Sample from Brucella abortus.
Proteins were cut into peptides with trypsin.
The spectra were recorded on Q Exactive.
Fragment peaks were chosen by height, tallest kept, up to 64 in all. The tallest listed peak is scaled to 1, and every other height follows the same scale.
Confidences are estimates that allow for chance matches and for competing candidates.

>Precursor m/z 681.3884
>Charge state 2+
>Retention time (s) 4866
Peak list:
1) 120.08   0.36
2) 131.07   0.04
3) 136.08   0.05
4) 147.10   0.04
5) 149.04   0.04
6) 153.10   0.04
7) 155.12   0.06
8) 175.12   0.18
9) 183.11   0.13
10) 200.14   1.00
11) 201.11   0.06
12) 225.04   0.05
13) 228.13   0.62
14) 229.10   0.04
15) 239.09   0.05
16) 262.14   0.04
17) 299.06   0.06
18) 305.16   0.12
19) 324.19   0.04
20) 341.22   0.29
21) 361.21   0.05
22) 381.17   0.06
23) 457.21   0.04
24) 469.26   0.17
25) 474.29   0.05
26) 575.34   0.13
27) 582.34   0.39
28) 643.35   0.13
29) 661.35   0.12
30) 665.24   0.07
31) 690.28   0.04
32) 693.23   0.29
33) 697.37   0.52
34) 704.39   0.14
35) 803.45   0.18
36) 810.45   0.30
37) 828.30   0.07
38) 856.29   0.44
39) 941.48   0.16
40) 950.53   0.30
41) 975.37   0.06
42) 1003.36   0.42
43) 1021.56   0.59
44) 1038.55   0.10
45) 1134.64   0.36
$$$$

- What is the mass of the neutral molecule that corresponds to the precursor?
  Evaluating 2 × (m/z − 1.00728) gives 1360.762 Da.

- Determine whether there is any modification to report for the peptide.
  No reportable modification.

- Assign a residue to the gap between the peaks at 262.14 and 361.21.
  The observed gap, 99.07, agrees with the residue mass of valine (V), 99.07.

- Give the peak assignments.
  200.14 (a2); 228.13 (b2); 1021.56 (y9); 1134.64 (y10); 120.08 (Imm-F); 950.53 (y8); 341.22 (b3); 803.45 (y7); 704.39 (y6); 575.34 (y5); 361.21 (y3); 474.29 (y4); 324.19 (b3-NH3); 262.14 (y2)

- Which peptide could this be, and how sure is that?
  NLIAFVETLVDK (near certain)

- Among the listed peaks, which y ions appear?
  y2, y3, y4, y5, y6, y7, y8, y9 and y10.

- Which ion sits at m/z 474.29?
  The identity of the m/z 474.29 peak is y4: the last 4 residues (LVDK), charge 1+.

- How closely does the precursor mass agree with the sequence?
  The theoretical value, m/z 681.3874, yields a relative error of +1.5 ppm.

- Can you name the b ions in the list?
  b2 and b3.